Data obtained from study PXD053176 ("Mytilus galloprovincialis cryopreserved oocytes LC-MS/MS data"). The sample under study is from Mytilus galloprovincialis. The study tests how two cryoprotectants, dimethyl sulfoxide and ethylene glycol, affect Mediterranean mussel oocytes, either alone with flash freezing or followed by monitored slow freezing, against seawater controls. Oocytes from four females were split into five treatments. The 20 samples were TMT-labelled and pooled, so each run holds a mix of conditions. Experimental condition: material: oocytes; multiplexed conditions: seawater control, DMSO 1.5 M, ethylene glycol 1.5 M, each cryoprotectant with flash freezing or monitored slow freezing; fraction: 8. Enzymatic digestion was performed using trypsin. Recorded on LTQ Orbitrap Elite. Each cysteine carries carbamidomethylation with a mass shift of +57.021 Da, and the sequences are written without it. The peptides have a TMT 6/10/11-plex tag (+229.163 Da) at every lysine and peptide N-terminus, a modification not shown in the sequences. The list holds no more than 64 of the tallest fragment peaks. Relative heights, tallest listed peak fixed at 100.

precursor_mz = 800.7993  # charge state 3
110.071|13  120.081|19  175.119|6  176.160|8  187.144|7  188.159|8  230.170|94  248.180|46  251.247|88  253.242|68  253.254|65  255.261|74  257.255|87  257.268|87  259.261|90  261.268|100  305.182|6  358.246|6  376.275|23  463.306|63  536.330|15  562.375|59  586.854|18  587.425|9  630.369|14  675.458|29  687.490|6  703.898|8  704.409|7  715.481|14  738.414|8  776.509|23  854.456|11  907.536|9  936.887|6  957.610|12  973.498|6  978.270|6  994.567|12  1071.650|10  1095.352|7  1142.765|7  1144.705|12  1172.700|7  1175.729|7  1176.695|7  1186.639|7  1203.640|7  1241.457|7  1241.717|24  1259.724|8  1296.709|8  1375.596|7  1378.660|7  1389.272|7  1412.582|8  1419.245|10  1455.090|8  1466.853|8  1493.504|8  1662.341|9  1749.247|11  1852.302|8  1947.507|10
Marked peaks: [(376.275, "y1"), (463.306, "y2"), (562.375, "y3"), (675.458, "y4"), (776.509, "y5"), (994.567, "y7"), (587.425, "b1"), (715.481, "b2"), (358.246, "b2²⁺"), (957.610, "b4"), (1071.650, "b5"), (536.330, "b5²⁺"), (1172.700, "b6"), (586.854, "b6²⁺"), (1259.724, "b7"), (630.369, "b7²⁺"), (703.898, "b8²⁺"), (1241.717, "b7-H2O"), (738.414, "b9-H2O²⁺"), (854.456, "b11-H2O²⁺"), (687.490, "a2"), (1144.705, "a6"), (120.081, "F immonium"), (230.170, "intact tag")]
Peptide matches:
* KQIENTSFSMTLVSK (prob. 0.99)
PTMs: only the fixed ones | Formula: C98[13C]12H185N22[15N]3O31S | Precursor error: +2.4 ppm | Protein match: Saccharopine dehydrogenase-like C-terminal domain-containing protein (MGAL_10B000872, A0A8B6G851) | Position in protein: 41-55 | Protein's organism: Mytilus galloprovincialis | Observed mass: 2399.376 Da | Stretches of unproven order: I3-E4, S9-M10